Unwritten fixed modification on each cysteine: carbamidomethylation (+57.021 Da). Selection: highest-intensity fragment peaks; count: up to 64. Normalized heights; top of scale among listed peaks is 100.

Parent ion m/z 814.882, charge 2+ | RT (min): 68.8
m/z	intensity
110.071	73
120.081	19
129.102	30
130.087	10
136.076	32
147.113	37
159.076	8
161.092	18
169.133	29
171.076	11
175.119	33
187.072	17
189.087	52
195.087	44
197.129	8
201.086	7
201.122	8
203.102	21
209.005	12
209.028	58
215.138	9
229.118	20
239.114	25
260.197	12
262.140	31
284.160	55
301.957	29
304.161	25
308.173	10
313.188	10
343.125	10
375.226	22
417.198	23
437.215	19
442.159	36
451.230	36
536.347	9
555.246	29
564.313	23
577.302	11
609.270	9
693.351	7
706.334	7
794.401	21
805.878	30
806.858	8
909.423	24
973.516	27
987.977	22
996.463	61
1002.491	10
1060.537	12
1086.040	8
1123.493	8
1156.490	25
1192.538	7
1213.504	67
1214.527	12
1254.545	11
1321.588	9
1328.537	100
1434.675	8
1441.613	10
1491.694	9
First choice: HGLEGDSQVEAMLDK
Conf.: 99%
Monoisotopic mass: 1627.7512 Da
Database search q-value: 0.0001
Measured neutral mass: 1627.749 Da
Order not fixed by the main ion series: G5-D6, S7-V9
Peak labels: imm(H) 110.071, y(1)-H2O 129.102, y(1)-NH3 130.087, y(1) 147.113, b(2) 195.087, y(2) 262.140, b(3) 308.173, y(3) 375.226, b(4) 437.215, y(5) 577.302, b(6) 609.270, y(6) 706.334, precursor-H2O²⁺ 805.878, y(9)-H2O 1002.491, b(11) 1123.493, y(11) 1192.538, b(12) 1254.545, y(12) 1321.588, y(13) 1434.675, y(14) 1491.694
Probable co-eluting peptide: STIDGCSDTELFER, charge 2, m/z 815.36; its peaks: y(1) 175.119, b(2) 189.087, y(2) 304.161, b(4) 417.198, y(3) 451.230, y(4) 564.313, y(6) 794.401, y(8) 996.463, y(9) 1156.490, y(11) 1328.537

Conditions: Sample species: Arabidopsis thaliana. Sample details: strain: Columbia-0; genotype: wild type. Digestion was done with trypsin. Spectra from Q Exactive HF, fragmentation method HCD.